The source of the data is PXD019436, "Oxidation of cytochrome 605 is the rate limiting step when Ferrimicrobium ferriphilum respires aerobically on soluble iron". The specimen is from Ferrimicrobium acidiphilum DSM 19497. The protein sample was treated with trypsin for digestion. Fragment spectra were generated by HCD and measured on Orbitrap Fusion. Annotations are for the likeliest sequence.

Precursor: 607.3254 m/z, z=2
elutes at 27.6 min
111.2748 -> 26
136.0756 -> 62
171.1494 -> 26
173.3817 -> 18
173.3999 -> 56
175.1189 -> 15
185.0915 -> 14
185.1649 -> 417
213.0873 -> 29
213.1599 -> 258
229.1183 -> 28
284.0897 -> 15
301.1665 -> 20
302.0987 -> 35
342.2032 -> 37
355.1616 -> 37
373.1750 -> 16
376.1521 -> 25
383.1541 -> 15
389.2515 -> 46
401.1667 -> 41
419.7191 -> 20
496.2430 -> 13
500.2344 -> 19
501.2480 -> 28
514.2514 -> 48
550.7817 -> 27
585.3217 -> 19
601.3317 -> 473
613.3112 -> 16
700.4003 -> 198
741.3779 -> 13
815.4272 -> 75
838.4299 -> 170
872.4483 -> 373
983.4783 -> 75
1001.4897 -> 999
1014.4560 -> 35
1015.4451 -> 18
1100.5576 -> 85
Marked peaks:
1001.4897  y9
601.3317  y5
185.1649  a2
872.4483  y8
213.1599  b2
700.4003  y6
1100.5576  y10
983.4783  y9-18
815.4272  y7
514.2514  b5
389.2515  y3
401.1667  VQ[Deamidated]GD internal
342.2032  b3
302.0987  Q[Deamidated]GD internal
213.0873  PD internal
229.1183  VQ[Deamidated] internal
501.2480  y9^2+
550.7817  y10^2+
301.1665  y5^2+
175.1189  y1
185.0915  PD-28 internal
496.2430  b5-18
What it could be: {"IVQ[Deamidated]GDVPDTLR": "almost certain, 99%"}
Modified residues: deamidation on Q3; Monoisotopic mass: 1212.6350 Da; Precursor error: +1.0 ppm; Share of listed intensity explained: 85%; From protein: ATP-dependent Clp protease ATP-binding subunit ClpC1 (clpC1, A0A0D8FUM5); Location: 245-255; Organism: Ferrimicrobium acidiphilum; Measured neutral mass: 1212.636 Da; Order not shown by the fragments: P7-D8, T9-L10